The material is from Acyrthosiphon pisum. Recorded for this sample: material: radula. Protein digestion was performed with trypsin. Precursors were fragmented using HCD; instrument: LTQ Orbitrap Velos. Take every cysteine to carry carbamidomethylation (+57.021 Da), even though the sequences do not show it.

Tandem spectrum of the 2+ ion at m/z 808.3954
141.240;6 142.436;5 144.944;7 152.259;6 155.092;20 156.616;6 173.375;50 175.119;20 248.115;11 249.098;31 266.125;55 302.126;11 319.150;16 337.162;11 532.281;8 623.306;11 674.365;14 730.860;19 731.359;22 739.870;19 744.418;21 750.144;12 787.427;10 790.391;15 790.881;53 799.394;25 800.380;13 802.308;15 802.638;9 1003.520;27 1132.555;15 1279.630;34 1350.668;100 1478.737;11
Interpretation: HQAFEAEIASNKDR (near certain, 99%)
Mods: none
Formula: C68H106N22O24
Calculated mass: 1614.7750 Da
Bonds covered: 7 of 13
Measured neutral mass: 1614.776 Da
Fragment assignments: {"y12": 1350.67, "b2": 266.13, "y11": 1279.63, "b2-NH3": 249.10, "y9": 1003.52, "parent-H2O^2": 799.39, "y13-NH3^2": 731.36, "y1": 175.12, "y13-H2O^2": 730.86, "y13^2": 739.87, "b3-H2O": 319.15, "y10": 1132.56, "b3": 337.16, "b2-H2O": 248.12, "y13": 1478.74, "y4": 532.28}